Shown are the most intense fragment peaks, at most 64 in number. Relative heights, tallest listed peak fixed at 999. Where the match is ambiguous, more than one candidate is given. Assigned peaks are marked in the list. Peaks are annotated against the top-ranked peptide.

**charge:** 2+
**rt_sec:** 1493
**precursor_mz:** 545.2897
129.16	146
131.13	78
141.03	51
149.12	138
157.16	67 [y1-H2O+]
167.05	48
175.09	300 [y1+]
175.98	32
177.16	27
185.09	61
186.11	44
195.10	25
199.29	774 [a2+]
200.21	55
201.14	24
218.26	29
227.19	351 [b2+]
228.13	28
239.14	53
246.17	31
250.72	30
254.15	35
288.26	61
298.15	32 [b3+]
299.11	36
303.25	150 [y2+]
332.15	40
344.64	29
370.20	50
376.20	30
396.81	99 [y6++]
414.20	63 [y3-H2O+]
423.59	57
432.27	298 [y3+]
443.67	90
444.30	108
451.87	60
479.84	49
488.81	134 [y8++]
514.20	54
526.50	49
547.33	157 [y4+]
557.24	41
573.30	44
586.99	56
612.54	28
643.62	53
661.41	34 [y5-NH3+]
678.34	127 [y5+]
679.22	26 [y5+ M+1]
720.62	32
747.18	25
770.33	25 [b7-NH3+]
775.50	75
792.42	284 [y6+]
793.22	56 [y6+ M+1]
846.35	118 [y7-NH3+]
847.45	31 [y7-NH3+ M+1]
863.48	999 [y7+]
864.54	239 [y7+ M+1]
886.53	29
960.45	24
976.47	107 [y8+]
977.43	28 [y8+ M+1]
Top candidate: LLANMDEKR [99%]
Mods: none
Formula: C45H80N14O15S
Error: +0.0 ppm
From protein: 3-oxoacyl-acyl-carrier protein reductase FabG4 (fabG4, I7G1P3)
Protein positions: 299-307
Organism: Mycolicibacterium smegmatis
Order taken from the database: none

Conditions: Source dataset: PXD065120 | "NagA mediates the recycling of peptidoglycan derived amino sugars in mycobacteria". In terms of species, the sample is from Mycolicibacterium smegmatis. The sample: material: whole cells; medium: Middlebrook 7H9; time: mid-exponential phase (OD600 0.8); genotype: wild type. The peptides come from proteins digested with trypsin. The data come from Orbitrap Fusion. Expect fragment mass errors of up to 0.5 m/z.